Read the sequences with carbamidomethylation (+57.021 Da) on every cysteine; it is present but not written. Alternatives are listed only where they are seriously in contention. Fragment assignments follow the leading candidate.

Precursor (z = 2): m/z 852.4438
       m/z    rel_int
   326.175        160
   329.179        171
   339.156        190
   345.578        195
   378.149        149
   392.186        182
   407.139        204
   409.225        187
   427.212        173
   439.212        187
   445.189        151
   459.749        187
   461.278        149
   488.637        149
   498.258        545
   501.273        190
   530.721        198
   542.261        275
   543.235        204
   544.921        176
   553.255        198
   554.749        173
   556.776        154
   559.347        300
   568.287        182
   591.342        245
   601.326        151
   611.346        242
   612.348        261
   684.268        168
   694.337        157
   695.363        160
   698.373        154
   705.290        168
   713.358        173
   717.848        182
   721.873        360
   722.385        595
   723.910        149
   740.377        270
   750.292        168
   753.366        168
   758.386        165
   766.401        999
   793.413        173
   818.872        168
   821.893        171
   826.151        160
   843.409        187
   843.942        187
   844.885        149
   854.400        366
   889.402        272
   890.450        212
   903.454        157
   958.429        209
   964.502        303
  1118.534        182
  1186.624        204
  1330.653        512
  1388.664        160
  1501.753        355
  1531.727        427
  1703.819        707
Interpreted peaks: [(559.347, "y5"), (964.502, "y8"), (766.401, "y13 2+"), (498.258, "b5"), (611.346, "b6"), (740.377, "b7"), (903.454, "b8"), (1501.753, "b13"), (722.385, "b7-H2O"), (843.942, "parent-NH3 2+")]
Peptide call: ATPVELEYNQVEKIA, probability 99%
PTMs: none
Molecular formula: C76H122N18O26
Theoretical neutral mass: 1702.8778 Da
Error: -2.8 ppm
Cleavages seen: 7 of 14
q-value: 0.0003
Protein: Transcription termination/antitermination protein NusG (nusG, A0A0H3CCY8)
Residues: 171-185
Species: Caulobacter vibrioides
Observed mass: 1702.873 Da

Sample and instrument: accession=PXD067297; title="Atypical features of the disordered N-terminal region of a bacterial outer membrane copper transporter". Origin (species): Caulobacter vibrioides NA1000. Conditions of this sample: strain: NA1000; medium: PYE. Protein cleavage by trypsin. What were the spectra measured on? timsTOF Pro.